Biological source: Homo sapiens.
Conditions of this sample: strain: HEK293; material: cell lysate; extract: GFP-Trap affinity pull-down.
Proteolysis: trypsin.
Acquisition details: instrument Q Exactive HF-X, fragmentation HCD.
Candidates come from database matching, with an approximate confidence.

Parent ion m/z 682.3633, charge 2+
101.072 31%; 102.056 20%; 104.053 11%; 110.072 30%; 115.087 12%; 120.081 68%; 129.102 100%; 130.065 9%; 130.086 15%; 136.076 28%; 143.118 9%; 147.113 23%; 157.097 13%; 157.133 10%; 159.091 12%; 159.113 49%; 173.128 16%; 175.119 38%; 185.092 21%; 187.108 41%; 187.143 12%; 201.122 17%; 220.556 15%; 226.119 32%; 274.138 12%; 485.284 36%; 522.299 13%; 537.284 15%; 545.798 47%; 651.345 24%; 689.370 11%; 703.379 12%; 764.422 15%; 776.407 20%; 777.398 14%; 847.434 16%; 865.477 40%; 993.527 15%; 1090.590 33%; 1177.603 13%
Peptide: SVSPQTLEAYIR [secure]
Modified residues: none
Precursor mass error: -1.7 ppm
Share of listed intensity explained: 45%
Source protein: Spastin (SPAST, Q9UBP0)
Location: 595-606
Order not fixed by the main ion series: S1-V2, A9-I11
Fragment matches: 101.072 -> Q immonium, 102.056 -> E immonium, 136.076 -> Y immonium, 159.113 -> a2, 175.119 -> y1, 187.108 -> b2, 274.138 -> b3, 522.299 -> y4, 537.284 -> y9-NH3²⁺, 545.798 -> y9²⁺, 651.345 -> y5, 764.422 -> y6, 865.477 -> y7, 993.527 -> y8, 1090.590 -> y9, 1177.603 -> y10